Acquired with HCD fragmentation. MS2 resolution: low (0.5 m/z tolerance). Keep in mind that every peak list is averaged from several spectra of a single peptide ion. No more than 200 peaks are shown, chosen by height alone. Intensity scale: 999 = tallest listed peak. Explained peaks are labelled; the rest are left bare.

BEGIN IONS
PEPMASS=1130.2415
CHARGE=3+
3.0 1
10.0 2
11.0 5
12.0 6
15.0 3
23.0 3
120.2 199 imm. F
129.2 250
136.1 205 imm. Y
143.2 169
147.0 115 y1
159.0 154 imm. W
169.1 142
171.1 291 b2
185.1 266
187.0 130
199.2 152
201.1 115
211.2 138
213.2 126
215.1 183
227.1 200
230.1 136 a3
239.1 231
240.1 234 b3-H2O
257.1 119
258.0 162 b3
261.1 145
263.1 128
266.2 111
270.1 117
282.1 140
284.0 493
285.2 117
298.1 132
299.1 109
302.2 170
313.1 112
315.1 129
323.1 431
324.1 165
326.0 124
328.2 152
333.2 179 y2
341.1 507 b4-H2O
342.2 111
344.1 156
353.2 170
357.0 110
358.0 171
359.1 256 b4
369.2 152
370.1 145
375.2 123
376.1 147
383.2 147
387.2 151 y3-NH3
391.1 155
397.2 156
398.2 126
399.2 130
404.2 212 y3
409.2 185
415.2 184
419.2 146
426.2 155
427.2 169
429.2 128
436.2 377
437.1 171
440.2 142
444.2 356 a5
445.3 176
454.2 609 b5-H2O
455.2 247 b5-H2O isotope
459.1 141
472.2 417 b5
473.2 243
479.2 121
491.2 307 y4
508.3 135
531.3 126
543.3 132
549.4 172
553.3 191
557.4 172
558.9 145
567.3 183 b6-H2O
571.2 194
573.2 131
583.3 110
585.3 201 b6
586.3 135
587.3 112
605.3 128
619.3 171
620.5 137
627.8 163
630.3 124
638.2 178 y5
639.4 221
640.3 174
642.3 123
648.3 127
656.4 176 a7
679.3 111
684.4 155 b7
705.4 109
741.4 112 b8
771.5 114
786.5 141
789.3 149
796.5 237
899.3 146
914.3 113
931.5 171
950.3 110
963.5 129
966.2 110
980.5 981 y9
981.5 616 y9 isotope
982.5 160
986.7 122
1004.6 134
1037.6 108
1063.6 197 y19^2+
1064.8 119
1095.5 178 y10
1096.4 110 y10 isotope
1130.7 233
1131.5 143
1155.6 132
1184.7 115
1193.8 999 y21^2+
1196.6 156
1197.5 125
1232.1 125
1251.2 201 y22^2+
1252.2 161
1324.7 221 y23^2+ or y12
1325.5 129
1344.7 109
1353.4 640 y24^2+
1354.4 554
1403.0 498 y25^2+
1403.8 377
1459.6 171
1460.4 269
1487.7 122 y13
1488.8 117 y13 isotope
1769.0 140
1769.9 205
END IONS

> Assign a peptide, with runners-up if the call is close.
GLSTLIVGFDPYTQKPALYQTDPSGTFSAWK
Est. probability: 99%

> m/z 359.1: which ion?
The peak at m/z 359.1 is assigned to b4, which represents the first 4 residues (GLST), charge 1+.